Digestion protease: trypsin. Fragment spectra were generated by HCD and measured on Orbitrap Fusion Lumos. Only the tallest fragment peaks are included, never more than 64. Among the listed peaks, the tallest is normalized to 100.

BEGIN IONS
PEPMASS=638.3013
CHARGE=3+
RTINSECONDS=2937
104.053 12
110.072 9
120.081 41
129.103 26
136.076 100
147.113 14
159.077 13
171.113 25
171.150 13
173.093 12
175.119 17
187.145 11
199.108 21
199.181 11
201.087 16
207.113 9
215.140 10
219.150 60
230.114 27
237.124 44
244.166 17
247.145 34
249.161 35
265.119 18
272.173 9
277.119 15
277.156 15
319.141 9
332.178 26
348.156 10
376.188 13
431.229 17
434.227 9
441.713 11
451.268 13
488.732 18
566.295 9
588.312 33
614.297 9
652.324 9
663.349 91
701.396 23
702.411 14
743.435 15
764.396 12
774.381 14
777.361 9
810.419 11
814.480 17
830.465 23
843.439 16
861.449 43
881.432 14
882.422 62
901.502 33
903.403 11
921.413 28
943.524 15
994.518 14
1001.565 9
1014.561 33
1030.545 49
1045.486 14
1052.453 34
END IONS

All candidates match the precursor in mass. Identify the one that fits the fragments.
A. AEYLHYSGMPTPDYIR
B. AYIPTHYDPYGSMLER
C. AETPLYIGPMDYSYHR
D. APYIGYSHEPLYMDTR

Choice A (AEYLHYSGMPTPDYIR).

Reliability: very strong, 99%
Fragment annotation:
175.12 → y1
451.27 → y3
566.30 → y4
663.35 → y5
332.18 → y5++
764.40 → y6
861.45 → y7
431.23 → y7++
201.09 → b2
614.30 → b5
777.36 → b6
921.41 → b8
1052.45 → b9
843.44 → y7-H2O
903.40 → b8-H2O
173.09 → a2
104.05 → imm(M)
110.07 → imm(H)
136.08 → imm(Y)